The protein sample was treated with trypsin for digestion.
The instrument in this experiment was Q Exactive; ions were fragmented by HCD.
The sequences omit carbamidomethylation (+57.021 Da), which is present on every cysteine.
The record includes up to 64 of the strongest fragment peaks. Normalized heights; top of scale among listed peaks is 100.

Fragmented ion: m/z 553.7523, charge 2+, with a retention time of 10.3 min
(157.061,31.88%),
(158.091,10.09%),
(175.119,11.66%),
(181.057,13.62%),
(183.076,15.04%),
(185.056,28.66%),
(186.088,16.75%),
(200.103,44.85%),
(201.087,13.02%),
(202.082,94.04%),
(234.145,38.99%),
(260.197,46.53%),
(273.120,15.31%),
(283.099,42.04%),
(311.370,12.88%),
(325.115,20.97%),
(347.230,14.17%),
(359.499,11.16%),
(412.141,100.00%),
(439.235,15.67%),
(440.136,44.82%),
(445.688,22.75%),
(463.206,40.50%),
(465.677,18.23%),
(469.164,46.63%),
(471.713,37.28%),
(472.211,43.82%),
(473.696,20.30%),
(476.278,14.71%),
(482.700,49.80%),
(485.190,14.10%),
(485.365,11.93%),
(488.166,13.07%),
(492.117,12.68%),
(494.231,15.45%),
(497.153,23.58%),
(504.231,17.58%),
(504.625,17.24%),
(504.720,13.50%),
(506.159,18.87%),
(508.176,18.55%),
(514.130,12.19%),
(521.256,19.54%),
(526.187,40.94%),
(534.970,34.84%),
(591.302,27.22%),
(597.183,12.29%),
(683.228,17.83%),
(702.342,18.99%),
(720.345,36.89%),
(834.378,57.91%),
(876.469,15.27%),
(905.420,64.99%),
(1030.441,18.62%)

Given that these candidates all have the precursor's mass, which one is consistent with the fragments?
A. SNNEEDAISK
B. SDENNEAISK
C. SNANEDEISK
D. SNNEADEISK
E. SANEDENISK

It's C: SNANEDEISK.

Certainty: confident
Identified fragments: 234.145 y2, 347.230 y3, 476.278 y4, 591.302 y5, 720.345 y6, 834.378 y7, 905.420 y8, 202.082 b2, 273.120 b3, 702.342 y6-H2O, 185.056 b2-NH3, 488.166 internal NEDE